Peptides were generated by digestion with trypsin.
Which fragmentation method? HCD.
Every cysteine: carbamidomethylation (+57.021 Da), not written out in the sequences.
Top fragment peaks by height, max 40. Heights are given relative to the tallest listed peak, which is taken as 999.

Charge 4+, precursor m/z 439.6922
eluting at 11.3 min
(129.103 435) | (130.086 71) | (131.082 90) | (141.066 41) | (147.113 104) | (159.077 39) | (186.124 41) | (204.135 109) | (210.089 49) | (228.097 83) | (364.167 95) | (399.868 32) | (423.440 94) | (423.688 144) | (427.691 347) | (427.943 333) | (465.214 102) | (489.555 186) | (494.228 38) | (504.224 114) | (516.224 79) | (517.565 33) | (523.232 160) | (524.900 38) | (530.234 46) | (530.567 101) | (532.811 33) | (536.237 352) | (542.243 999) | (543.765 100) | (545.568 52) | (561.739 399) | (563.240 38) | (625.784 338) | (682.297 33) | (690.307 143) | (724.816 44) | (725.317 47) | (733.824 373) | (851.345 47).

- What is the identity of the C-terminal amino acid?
  Lysine [K].

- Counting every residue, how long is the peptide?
  Its length is 15 residues.

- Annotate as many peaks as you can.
  - y1 +K, 147.113
- y2 +G, 204.135
- y3 +C, 364.167
- y4 +T, 465.214
- y7 +PCE, 851.345
- y8++ +R, 504.224
- y9++ +D, 561.739
- y10++ +K, 625.784
- y11++ +E, 690.307
- y12++ +S, 733.824
- y12+++, 489.555
- y13+++ +T, 523.232
- y14+++ +G, 542.243
- y1-H2O, 129.103
- y1-NH3, 130.086
- y2-H2O, 186.124
- y12-H2O++, 724.816
- y12-NH3++, 725.317
- internal-GT-CO, 131.082
- internal-GT-H2O, 141.066
- internal-GT, 159.077

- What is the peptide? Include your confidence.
  MGTSEKDRPCETCGK
Conf.: secure

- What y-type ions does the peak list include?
  y1, y2, y3, y4, y7, y8, y9, y10, y11, y12, y13 and y14.

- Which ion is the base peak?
  The m/z 542.243 peak is y14+++, meaning the last 14 residues (GTSEKDRPCETCGK), charge 3+.